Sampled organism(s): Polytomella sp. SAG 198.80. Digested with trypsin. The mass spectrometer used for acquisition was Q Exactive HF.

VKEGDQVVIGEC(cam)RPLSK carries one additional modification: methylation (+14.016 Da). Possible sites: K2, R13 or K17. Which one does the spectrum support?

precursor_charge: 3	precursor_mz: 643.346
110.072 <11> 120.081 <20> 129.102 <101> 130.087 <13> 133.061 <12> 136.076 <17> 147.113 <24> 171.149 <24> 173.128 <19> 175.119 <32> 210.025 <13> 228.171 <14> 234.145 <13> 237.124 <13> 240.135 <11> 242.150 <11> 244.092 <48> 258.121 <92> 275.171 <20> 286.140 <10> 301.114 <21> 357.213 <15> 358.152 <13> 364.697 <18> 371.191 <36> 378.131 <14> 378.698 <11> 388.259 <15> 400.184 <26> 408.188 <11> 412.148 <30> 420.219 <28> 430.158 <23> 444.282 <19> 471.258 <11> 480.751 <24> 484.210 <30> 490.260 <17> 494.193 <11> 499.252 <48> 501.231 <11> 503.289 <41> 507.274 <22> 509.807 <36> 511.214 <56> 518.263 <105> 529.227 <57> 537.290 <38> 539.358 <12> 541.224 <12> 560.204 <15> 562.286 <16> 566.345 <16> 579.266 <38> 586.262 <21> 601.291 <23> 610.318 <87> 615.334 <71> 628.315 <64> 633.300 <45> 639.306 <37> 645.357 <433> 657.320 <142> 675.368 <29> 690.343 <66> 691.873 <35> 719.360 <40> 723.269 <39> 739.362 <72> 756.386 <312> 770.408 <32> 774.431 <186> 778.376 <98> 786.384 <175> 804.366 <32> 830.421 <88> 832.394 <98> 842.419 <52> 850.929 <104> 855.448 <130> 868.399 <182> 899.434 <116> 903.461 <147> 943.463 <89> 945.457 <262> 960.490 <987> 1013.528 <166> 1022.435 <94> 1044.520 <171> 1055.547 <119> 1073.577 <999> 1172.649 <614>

VKEGDQVVIGEC(cam)R(me)PLSK, with R13 as the site. Localization to R13 is in line with y1 at 147.113, y2 at 234.145 and y4 at 444.282; localization to K17 is not. Placement on R13 fits y8 at 960.490, y9 at 1073.577 and y10 at 1172.649; placement on K2 does not.

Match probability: 90%
Fragment assignments: y1 +K = 147.113; y2 +S = 234.145; y4 +PL = 444.282; y6 +C(cam)R(me) = 774.431; y7 +E = 903.461; y8 +G = 960.490; y8(2+) = 480.751; y9 +I = 1073.577; y9(2+) = 537.290; y10 +V = 1172.649; y15(2+) = 850.929; b2 +VK = 228.171; b3 +E = 357.213; b6 +GDQ = 657.320; b7 +V = 756.386; b7(2+) = 378.698; b8 +V = 855.448; y1-H2O = 129.102; y1-NH3 = 130.087; y8-NH3 = 943.463; y12-NH3(2+) = 691.873; y15-NH3(2+) = 842.419; b6-H2O = 639.306; b7-NH3 = 739.362; internal DQ = 244.092; internal GDQ = 301.114; internal GDQV = 400.184; internal EGDQ = 430.158